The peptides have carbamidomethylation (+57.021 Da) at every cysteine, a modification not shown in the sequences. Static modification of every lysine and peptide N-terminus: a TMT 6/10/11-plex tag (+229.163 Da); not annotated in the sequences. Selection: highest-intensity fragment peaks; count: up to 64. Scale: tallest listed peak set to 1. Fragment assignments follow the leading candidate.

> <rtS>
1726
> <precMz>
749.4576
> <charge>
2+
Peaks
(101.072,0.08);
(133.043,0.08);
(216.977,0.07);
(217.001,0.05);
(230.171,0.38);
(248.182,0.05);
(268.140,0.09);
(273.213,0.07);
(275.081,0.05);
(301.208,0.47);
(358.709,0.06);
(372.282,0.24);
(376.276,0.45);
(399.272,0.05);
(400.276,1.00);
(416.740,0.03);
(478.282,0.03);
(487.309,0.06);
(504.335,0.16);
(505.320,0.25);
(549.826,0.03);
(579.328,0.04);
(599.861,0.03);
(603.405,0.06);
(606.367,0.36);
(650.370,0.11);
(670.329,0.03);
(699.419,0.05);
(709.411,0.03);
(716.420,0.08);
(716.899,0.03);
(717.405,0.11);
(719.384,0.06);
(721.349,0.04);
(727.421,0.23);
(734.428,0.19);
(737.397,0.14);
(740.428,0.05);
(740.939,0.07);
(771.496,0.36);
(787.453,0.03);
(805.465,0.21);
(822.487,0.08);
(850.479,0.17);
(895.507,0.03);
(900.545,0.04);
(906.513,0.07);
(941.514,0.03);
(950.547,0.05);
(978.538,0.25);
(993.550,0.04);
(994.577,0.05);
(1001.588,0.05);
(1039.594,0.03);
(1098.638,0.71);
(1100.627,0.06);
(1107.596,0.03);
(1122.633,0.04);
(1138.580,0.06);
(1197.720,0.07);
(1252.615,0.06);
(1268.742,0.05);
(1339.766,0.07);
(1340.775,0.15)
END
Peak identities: 376.276 is y1 +K; 504.335 is y2 +Q; 603.405 is y3 +V; 771.496 is y5 +PA; 900.545 is y6 +E; 1001.588 is y7 +T; 1098.638 is y8 +P; 549.826 is y8²⁺; 1197.720 is y9 +V; 301.208 is b1 +A; 400.276 is b2 +V; 727.421 is b5 +PTE; 895.507 is b7 +PA; 994.577 is b8 +V; 1122.633 is b9 +Q; 487.309 is y2-NH3; 709.411 is b5-H2O; 273.213 is a1; 372.282 is a2; 740.939 is p-NH3²⁺; 101.072 is Q immonium; 230.171 is whole tag
ID: AVPTEPAVQK
Reliability: very strong
Alternative assignments: n/a
Formula: C62[13C]8H118N14[15N]2O19
Calculated mass: 1496.8968 Da
Precursor mass error: +2.6 ppm
Matched intensity: 56%
Protein: Adenosine 3'-phospho 5'-phosphosulfate transporter 1 (Slc35b2, F7FLA1)
Protein positions: 422-431
Taxon: Rattus norvegicus
Observed mass: 1496.901 Da

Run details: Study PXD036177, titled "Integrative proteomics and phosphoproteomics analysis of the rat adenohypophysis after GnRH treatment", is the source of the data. The specimen is from Rattus norvegicus. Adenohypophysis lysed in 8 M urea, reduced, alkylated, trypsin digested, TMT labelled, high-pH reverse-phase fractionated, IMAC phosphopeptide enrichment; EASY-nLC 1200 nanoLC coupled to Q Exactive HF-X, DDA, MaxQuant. Sample conditions: material: adenohypophysis; multiplexed conditions: negative control and GnRH (gonadorelin) treated. Protease: trypsin. Peptides were fragmented with HCD.